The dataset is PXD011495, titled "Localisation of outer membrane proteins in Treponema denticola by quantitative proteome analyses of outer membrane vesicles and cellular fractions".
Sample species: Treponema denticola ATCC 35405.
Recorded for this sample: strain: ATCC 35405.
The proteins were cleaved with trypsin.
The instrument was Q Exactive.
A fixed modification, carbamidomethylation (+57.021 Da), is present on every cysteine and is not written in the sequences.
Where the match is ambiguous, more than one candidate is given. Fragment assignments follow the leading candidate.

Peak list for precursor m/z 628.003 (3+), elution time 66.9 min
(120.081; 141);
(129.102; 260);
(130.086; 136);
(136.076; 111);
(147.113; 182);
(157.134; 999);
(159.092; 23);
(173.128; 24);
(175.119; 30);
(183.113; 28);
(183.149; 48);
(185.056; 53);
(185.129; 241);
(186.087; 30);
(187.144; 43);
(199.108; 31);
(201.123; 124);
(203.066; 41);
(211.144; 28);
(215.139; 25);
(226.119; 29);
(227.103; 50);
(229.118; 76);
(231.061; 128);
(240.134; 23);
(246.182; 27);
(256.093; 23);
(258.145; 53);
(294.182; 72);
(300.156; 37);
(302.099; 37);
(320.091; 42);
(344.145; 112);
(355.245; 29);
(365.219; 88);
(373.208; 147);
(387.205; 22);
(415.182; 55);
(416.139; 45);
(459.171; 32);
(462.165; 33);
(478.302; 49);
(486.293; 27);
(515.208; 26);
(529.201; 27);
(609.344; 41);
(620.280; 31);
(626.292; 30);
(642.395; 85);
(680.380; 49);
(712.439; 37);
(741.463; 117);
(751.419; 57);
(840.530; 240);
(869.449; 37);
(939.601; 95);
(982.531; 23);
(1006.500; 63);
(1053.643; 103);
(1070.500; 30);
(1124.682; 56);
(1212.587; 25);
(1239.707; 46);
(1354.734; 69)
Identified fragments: y1 147.113 | y3 373.208 | y4 486.293 | y5 642.395 | y6 741.463 | y7 840.530 | y8 939.601 | y9 1053.643 | y10 1124.682 | y11 1239.707 | y12 1354.734 | b2 185.129 | b3 300.156 | b4 415.182 | y1-H2O 129.102 | y1-NH3 130.086 | y2-H2O 258.145 | a2 157.134 | IP-CO internal 183.149 | AN internal 186.087 | PE-CO internal 199.108 | LD-CO internal 201.123 | DD-CO internal 203.066 | IP internal 211.144 | PE internal 227.103 | LD internal 229.118 | DD internal 231.061 | DDA internal 302.099 | LDD internal 344.145 | VVR internal 355.245 | DDAN internal 416.139 | DDID internal 459.171
Top hit: ALDDIDDANVVVRIPEK (99%)
Modifications: none; Monoisotopic mass: 1880.9844 Da; Protein match: Flagellar M-ring protein FliF (fliF, Q73NE0); Position in protein: 147-163